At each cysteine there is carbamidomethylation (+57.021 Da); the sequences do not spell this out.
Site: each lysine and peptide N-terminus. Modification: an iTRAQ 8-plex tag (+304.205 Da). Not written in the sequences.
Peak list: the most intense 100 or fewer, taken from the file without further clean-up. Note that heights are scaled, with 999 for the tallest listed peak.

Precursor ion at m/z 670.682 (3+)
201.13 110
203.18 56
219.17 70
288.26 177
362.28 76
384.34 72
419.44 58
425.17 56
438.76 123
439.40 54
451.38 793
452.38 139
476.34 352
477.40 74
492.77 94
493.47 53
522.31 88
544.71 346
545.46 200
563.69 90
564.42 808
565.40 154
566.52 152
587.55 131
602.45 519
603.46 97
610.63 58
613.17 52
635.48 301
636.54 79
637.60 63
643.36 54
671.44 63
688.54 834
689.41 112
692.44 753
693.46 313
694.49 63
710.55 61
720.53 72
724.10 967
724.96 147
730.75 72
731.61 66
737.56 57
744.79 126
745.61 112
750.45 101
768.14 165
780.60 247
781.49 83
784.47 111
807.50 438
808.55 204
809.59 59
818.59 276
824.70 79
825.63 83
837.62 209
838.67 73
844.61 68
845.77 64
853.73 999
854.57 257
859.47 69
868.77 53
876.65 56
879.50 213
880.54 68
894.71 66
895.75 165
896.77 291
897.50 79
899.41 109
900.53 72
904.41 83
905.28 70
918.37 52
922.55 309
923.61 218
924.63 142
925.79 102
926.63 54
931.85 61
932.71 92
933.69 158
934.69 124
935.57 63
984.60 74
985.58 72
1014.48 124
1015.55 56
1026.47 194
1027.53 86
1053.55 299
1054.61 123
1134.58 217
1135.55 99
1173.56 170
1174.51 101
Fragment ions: b10++ (688.54), y6 (692.44), b8++ (602.45), y7 (807.50), b2 (476.34), b7++ (544.71), y6 iso1 (693.46), y8 (922.55), y5 (635.48), b12++ (818.59), y8 iso1 (923.61), y10 (1134.58), y7 iso1 (808.55), y13++ (768.14), b11++ (744.79), b5++ (438.76), y10 iso1 (1135.55), y4 (522.31), y5 iso1 (636.54), b1 (362.28), b2 iso1 (477.40), b4 (720.53), b5 (876.65)
Assignment: GNPFRPDDDGIFVTR - 0.99
Molecular formula: C82[13C]7H136N25[15N]O27 | Calculated mass: 2009.0273 Da | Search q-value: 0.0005 | Precursor neutral mass: 2009.024 Da | Residues the ladder does not order: P3-F4, P6-D7, V13-R15

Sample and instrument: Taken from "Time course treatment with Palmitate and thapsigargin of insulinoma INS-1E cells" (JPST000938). Taxonomy: Rattus rattus. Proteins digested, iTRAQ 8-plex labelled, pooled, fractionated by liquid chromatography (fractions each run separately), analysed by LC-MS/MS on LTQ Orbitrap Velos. Proteins were cut into peptides with trypsin. Data were collected with CID fragmentation on LTQ Orbitrap Velos. The fragment scans are low resolution (about ±0.5 m/z).